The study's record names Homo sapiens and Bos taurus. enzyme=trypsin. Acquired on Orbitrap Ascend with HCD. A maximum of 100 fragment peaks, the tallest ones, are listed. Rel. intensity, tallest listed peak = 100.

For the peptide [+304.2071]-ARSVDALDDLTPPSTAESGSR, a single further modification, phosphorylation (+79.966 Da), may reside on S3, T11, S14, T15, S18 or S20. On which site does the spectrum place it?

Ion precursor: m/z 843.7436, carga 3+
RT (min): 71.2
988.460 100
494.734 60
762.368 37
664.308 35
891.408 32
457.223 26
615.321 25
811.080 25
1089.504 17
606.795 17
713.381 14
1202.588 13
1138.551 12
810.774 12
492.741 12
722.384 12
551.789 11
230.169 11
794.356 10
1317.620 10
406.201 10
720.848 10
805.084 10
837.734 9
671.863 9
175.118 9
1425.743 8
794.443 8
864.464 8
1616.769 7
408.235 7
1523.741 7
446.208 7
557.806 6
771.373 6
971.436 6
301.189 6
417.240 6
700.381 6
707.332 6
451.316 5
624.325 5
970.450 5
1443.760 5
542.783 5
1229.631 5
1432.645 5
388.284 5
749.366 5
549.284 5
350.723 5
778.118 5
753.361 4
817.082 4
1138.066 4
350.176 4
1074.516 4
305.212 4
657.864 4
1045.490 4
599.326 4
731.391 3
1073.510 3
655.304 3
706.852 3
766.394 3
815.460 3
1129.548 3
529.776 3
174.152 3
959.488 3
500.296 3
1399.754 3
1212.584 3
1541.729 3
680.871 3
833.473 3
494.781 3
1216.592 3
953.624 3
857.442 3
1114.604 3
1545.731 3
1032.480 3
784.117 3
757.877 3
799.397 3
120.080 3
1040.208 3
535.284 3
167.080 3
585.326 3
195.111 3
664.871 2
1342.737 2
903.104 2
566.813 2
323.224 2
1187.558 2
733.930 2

Placement on S3 fits b(5)++ at 457.223, b(9)++ at 664.308 and y(11) at 1089.504; placement on T11 does not. Judged by y(10)++ at 494.734, b(9)++ at 664.308 and y(10) at 988.460, the fit is to S3 and not to S14. y(10)++ at 494.734, b(9)++ at 664.308 and y(10) at 988.460 will fit S3 but will not fit T15. It sits on S3: [+304.2071]-ARS[+79.9663]VDALDDLTPPSTAESGSR.

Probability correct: 99%
Explained peaks: y(1) (175.118) | internal-PP (195.111) | b(3)-H3PO4++ (301.189) | tag ion (305.212) | b(3)++ (350.176) | b(4)-H3PO4++ (350.723) | y(4) (406.201) | b(5)-H3PO4++ (408.235) | y(9)++ (446.208) | b(5)++ (457.223) | b(6)++ (492.741) | y(10)++ (494.734) | b(7)-H3PO4++ (500.296) | b(7)++ (549.284) | b(8)-H3PO4++ (557.806) | b(8)++ (606.795) | b(9)-H3PO4++ (615.321) | b(9)-H2O++ (655.304) | b(9)++ (664.308) | b(10)-H3PO4++ (671.863) | y(7) (707.332) | b(10)++ (720.848) | b(11)-H3PO4++ (722.384) | b(11)-H2O++ (762.368) | b(11)++ (771.373) | y(8) (794.356) | prec-H3PO4+++ (811.080) | b(5)-H3PO4 (815.460) | prec-H2O+++ (837.734) | y(9) (891.408) | y(10)-H2O (970.450) | y(10)-NH3 (971.436) | y(10) (988.460) | y(11) (1089.504) | b(8)-H3PO4 (1114.604) | y(12) (1202.588) | b(8) (1212.584) | b(9)-H3PO4 (1229.631) | y(13) (1317.620) | y(14) (1432.645) | b(11)-H3PO4 (1443.760) | b(11)-H2O (1523.741) | b(11) (1541.729) | y(15) (1545.731) | y(16) (1616.769)